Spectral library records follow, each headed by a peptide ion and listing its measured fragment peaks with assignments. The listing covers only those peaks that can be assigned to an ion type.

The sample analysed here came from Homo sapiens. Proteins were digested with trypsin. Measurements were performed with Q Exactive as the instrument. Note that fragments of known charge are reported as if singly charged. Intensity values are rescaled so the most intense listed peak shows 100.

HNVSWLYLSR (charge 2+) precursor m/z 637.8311
110.072=100% immonium H
112.087=6% immonium R-NH3
136.076=24% immonium Y
158.092=6% y1-NH3
159.092=8% immonium W
175.119=46% y1
235.082=9% b2-NH3
252.109=34% b2
333.165=11% b3-H2O
837.462=9% y6
924.494=32% y7
1023.564=30% y8
1137.608=46% y9
Reliability: highly likely, 90%

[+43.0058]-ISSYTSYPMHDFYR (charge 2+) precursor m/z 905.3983
104.054=3% immonium M
110.072=22% immonium H
120.081=5% immonium F
129.102=45% a1
136.076=42% immonium Y
157.097=28% b1
175.119=18% y1
226.118=14% b2-H2O
244.129=4% b2
265.116=4% int. YT
313.150=30% b3-H2O
331.161=5% b3
439.181=3% int. SSYT
476.215=11% b4-H2O
483.219=13% y7 2+
485.253=19% y3
564.749=4% y8 2+
737.335=9% y5
965.429=100% y7
1128.491=9% y8
1215.522=45% y9
1316.572=34% y10
Reliability: highly likely, 90%